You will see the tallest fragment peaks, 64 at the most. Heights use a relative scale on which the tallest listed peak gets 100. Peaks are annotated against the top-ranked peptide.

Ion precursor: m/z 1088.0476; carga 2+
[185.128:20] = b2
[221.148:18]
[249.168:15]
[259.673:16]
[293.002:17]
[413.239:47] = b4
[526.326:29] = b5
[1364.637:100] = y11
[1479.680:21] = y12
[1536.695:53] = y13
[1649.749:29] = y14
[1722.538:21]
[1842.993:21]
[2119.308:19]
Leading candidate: AILDLIGDPEELWSDYGIR - fairly confident
Chemical formula: C99H151N23O32; Calculated mass: 2174.0895 Da; Precursor error: -4.1 ppm; Explained intensity: 70%; Cleavages seen: 6 of 18; From protein: Mannosyl-oligosaccharide glucosidase (ASPBRDRAFT_131651, A0A1L9UC48); Protein's organism: Aspergillus brasiliensis; Precursor neutral mass: 2174.081 Da

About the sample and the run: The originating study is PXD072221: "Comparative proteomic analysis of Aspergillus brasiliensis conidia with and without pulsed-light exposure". Sample: Aspergillus brasiliensis CBS 101740. Sample conditions: strain: CBS 101740; material: conidia; treatment: pulsed light; dose: 1.24 J/cm2. Digested with trypsin. The spectra were recorded on Q Exactive HF.